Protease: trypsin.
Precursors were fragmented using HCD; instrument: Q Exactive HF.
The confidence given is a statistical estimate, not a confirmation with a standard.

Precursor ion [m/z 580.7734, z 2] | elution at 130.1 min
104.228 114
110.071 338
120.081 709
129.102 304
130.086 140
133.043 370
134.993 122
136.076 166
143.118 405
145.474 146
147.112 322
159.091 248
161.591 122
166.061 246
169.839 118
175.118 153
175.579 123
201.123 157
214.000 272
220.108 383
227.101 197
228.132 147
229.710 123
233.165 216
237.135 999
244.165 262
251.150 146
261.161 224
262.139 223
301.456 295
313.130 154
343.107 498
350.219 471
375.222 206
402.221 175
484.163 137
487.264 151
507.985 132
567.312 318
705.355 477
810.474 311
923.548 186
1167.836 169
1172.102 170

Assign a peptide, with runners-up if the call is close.
1) (-17.03)-QAC(+57.02)LGSWLDK, 0.99

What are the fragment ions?
343.107	b3
705.355	y6
133.043	immonium C(cam)
147.112	y1
129.102	y1-H2O
159.091	immonium W
262.139	y2
375.222	y3
130.086	y1-NH3

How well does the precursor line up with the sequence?
Calculation gives m/z 580.7739, hence an error of -0.8 ppm.